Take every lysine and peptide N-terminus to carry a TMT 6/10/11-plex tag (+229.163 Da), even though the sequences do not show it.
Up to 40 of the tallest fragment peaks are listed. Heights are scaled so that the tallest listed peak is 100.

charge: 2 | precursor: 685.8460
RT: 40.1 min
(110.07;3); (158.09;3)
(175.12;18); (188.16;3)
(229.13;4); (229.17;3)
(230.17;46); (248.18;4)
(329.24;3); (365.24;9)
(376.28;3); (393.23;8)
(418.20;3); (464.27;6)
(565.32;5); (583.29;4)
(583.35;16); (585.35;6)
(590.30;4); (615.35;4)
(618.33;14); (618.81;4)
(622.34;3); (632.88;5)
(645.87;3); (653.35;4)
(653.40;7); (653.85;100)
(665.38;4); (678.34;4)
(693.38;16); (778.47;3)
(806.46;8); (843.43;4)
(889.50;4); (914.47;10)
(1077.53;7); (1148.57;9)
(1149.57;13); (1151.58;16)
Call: YATQLM(+15.99)NER
Reliability: 99%
Also possible: none found
Monoisotopic mass: 1369.6863 Da | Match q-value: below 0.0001 | Source protein: Nebulin (NEB, F6U1P4) | Species: Equus caballus | Neutral mass: 1369.677 Da | Order not fixed by the main ion series: N7-E8
Assignments: y1-NH3 at 158.09; y1 at 175.12; intact tag at 230.17; a1 at 365.24; b1 at 393.23; y3 at 418.20; b2 at 464.27; b3 at 565.32; precursor-CH4SO(2+) at 653.85; a4 at 665.38; b4 at 693.38; a5 at 778.47; b5 at 806.46; y7-CH4SO at 843.43; b6-CH4SO at 889.50; y8-CH4SO at 914.47

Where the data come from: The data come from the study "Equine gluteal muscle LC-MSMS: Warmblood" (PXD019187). Sample species: Equus caballus. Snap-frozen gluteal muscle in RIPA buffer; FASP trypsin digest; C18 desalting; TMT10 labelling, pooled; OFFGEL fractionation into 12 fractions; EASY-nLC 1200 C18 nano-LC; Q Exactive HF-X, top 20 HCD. Sample details: strain: Warmblood; material: gluteus medius muscle; mixed groups: myofibrillar myopathy and control horses in one TMT10 set; extract: RIPA buffer protein extract, tryptic peptides. Digestion enzyme: trypsin.